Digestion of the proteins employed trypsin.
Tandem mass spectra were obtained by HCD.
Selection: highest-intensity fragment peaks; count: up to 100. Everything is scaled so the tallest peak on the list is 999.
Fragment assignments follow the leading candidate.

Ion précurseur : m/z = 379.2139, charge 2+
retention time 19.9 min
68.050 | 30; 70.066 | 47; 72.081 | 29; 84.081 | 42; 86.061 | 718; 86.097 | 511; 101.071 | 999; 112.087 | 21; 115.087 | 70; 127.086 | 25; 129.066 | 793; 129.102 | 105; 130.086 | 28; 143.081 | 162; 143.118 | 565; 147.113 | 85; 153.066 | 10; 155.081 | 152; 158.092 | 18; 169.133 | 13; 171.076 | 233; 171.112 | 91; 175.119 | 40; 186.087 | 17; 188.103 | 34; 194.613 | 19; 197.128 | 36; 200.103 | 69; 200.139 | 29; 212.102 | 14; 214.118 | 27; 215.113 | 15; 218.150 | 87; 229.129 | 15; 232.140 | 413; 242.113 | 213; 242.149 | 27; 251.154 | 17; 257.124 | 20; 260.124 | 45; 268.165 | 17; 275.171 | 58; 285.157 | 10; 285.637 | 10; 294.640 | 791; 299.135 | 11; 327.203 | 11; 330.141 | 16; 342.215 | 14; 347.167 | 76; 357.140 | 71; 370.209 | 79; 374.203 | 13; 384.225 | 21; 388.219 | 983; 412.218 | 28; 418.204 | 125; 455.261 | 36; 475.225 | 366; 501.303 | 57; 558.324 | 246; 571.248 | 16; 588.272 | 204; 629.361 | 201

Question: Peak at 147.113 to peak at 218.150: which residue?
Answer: A residue mass of 71.037, that of alanine (A), matches the observed gap of 71.037.

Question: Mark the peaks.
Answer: a_2 at 101.071; y_4 at 388.219; b_2 at 129.066; GL-28 internal at 143.118; imm(L/I) at 86.097; y_6 at 558.324; P[+15.9949]G internal at 171.076; P[+15.9949]GA internal at 242.113; y_7 at 629.361; AA internal at 143.081; y_1-18 at 129.102; GL internal at 171.112; y_2 at 218.150; y_1 at 147.113; b_5 at 370.209; AA-28 internal at 115.087; b_3 at 200.103; y_3 at 275.171; y_5 at 501.303; imm(P) at 70.066; imm(K-17) at 84.081; y_2-18 at 200.139; y_1-17 at 130.086; AGL internal at 242.149; b_4 at 257.124; y_4^2 at 194.613; y_5^2 at 251.154; a_4 at 229.129; a_5 at 342.215

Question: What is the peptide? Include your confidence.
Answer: GAAGLP[+15.9949]GAK, probability 90%

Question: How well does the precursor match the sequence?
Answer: The deviation from the calculated m/z of 379.2138 is +0.3 ppm.

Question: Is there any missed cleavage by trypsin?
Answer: No site was missed.

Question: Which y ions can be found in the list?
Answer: y1, y2, y3, y4, y5, y6 and y7.